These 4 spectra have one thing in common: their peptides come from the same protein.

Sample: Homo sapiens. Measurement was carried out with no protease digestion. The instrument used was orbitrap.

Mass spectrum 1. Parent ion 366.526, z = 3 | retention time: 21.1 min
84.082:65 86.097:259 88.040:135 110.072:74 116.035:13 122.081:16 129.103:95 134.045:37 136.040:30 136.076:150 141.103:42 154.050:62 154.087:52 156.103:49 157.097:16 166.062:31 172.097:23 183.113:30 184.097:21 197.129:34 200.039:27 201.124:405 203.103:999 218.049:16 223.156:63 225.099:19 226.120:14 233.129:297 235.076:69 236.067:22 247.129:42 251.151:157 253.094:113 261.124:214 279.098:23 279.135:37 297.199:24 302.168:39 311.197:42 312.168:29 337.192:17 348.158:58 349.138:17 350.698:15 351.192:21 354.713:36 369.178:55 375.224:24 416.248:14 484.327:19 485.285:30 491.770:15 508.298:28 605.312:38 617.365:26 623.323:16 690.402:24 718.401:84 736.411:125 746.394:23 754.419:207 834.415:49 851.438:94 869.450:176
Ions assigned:
  134.045 y1
  247.129 y2
  375.224 y3
  617.365 y5
  754.419 y6
  869.450 y7
  491.770 y8(2+)
  851.438 b7
  116.035 y1-H2O
  736.411 y6-H2O
  834.415 b7-NH3
  88.040 a1
  201.124 a2
  484.327 NKKI internal
  508.298 HNKK internal
  84.082 immonium K-NH3
  86.097 immonium L/I
  110.072 immonium H
Proposed peptide: DIDHNKKID (0.99)

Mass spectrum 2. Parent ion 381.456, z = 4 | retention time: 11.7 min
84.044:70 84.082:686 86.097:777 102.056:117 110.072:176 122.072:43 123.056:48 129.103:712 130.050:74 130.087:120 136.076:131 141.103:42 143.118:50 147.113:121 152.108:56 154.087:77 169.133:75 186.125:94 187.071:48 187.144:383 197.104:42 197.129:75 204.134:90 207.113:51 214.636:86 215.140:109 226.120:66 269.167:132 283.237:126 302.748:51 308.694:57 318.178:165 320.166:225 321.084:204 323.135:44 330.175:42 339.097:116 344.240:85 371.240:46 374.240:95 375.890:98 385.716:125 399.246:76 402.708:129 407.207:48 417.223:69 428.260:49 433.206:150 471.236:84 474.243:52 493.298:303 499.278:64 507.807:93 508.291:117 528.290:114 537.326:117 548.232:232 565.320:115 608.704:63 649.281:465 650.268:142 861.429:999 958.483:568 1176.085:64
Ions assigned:
  417.223 y4
  474.243 y5
  402.708 y8(2+)
  861.429 y9
  958.483 y10
  320.166 y10(3+)
  215.140 b2
  371.240 b3
  186.125 b3(2+)
  428.260 b4
  214.636 b4(2+)
  565.320 b5
  187.071 y2-NH3
  471.236 y10-NH3(2+)
  197.129 b2-H2O
  187.144 a2
  537.326 a5
  84.044 immonium Q-NH3
  86.097 immonium L/I
  110.072 immonium H
Proposed peptide: TIRGHPGSSRGGRQG (0.99)

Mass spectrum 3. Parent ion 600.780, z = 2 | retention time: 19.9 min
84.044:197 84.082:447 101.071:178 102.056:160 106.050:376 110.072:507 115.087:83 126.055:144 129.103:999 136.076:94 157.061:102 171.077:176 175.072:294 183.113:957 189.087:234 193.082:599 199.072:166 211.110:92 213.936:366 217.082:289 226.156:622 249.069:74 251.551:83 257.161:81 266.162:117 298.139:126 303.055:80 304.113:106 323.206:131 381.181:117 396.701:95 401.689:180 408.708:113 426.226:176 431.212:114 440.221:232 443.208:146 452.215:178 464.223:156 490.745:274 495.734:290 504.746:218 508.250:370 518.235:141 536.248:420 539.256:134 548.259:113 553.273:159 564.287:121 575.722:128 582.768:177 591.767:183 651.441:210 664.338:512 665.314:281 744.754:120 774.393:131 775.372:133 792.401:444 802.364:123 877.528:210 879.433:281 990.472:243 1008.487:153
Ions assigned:
  106.050 y1
  193.082 y2
  665.314 y6
  802.364 y7
  401.689 y7(2+)
  452.215 y8(2+)
  495.734 y9(2+)
  211.110 b2
  298.139 b3
  536.248 b5
  664.338 b6
  792.401 b7
  396.701 b7(2+)
  879.433 b8
  440.221 b8(2+)
  1008.487 b9
  504.746 b9(2+)
  548.259 b10(2+)
  175.072 y2-H2O
  304.113 y3-H2O
  443.208 y8-H2O(2+)
  381.181 b4-H2O
  518.235 b5-H2O
  774.393 b7-H2O
  775.372 b7-NH3
  431.212 b8-H2O(2+)
  990.472 b9-H2O
  539.256 b10-H2O(2+)
  84.044 a1
  183.113 a2
  508.250 a5
  591.767 parent-H2O(2+)
  171.077 ST-H2O internal
  189.087 ST internal
  199.072 SE-H2O internal
  217.082 SE internal
  257.161 KQ internal
  266.162 HK internal
  84.082 immonium K-NH3
  101.071 immonium Q
  102.056 immonium E
  110.072 immonium H
Proposed peptide: (-17.03)-QVSTHKQSESS (0.99)

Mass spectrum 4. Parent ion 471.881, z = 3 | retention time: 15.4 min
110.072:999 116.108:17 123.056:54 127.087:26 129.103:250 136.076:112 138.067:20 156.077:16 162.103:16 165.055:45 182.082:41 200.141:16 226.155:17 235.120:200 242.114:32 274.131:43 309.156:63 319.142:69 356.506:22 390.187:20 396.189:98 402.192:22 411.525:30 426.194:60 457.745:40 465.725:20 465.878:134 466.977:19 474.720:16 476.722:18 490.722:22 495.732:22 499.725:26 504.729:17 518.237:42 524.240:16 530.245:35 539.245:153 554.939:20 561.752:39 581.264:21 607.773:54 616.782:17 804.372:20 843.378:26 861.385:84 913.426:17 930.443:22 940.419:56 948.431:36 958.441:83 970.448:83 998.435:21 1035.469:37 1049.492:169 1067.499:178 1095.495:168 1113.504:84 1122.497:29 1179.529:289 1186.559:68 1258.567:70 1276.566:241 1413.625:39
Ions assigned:
  182.082 y1
  319.142 y2
  804.372 y7
  948.431 y9
  474.720 y9(2+)
  1035.469 y10
  518.237 y10(2+)
  1122.497 y11
  561.752 y11(2+)
  1179.529 y12
  1276.566 y13
  426.194 y13(3+)
  235.120 b2
  504.729 b11(2+)
  1095.495 b12
  616.782 b13(2+)
  843.378 y8-H2O
  581.264 y12-H2O(2+)
  1258.567 y13-H2O
  274.131 b3-H2O
  495.732 b11-H2O(2+)
  539.245 b12-H2O(2+)
  607.773 b13-H2O(2+)
  1067.499 a12
  465.878 parent-H2O(3+)
  1413.625 parent
  242.114 PGS internal
  110.072 immonium H
  136.076 immonium Y
Proposed peptide: HPGSSSGGRQGSHY (0.99)

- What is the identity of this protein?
  Filaggrin (FLG, P20930).